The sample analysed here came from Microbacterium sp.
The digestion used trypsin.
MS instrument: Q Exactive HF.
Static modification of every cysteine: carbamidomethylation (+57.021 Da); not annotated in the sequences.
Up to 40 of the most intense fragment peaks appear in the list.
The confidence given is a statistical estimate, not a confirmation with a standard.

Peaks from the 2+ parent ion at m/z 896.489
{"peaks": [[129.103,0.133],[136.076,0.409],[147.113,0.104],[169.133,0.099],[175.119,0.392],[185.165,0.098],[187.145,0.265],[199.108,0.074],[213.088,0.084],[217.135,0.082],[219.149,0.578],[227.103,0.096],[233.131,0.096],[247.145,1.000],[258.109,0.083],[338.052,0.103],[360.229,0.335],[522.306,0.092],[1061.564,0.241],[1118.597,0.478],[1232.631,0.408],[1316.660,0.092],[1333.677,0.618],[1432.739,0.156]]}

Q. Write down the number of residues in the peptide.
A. 16 residues in total.

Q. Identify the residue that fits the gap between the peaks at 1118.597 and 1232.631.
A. The residue matching the gap of 114.034 is asparagine (N), residue mass 114.043.

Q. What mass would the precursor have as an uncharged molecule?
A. The value is 1790.963 Da, the product of (m/z − 1.00728) and 2.

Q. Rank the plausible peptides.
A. FVIVTNGPIEEALAYR [confident, 99%]

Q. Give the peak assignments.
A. 175.119 y1; 522.306 y4; 1061.564 y9; 1118.597 y10; 1232.631 y11; 1333.677 y12; 1432.739 y13; 247.145 b2; 360.229 b3; 1316.660 y12-NH3; 219.149 a2; 136.076 imm Y

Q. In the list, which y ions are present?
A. y1, y4, y9, y10, y11, y12 and y13.

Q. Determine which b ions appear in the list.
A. b2 and b3.

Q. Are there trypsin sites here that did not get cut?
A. Zero.

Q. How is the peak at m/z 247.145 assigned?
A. That's b2 at m/z 247.145, in other words the first 2 residues (FV), charge 1+.